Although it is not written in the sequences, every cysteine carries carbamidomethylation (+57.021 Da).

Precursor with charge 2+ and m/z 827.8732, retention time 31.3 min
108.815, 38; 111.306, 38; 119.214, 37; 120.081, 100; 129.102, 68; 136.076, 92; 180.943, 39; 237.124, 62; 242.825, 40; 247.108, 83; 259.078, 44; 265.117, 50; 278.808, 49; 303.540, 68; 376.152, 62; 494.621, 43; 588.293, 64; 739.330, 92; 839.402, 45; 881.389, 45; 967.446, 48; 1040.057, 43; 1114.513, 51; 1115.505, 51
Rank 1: YTEFFEVSAYENR
ID confidence: 90%
PTMs: none
Mass error: +0.5 ppm
Share of listed intensity explained: 47%
Cleavages seen: 4 of 12
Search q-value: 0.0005
From protein: Nucleoporin Nup133/Nup155-like N-terminal domain-containing protein (H312_01983, A0A059F018)
Location: 4-16
Species: Anncaliia algerae
Measured neutral mass: 1653.732 Da
Annotated peaks: immonium F 120.08, y6 739.33, immonium Y 136.08, b2-H2O 247.11, b3-H2O 376.15, a2 237.12, y9 1114.51, b2 265.12, y8 967.45

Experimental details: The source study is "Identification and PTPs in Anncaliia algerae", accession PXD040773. The sample analysed here came from Anncaliia algerae. The sample: material: purified polar tubes from germinated spores; extract: sequential extract: 2.5% SDS, then 2.5% SDS with 100 mM DTT. The peptides result from digestion with trypsin. For these measurements the instrument was Q Exactive HF and fragmentation was done by HCD.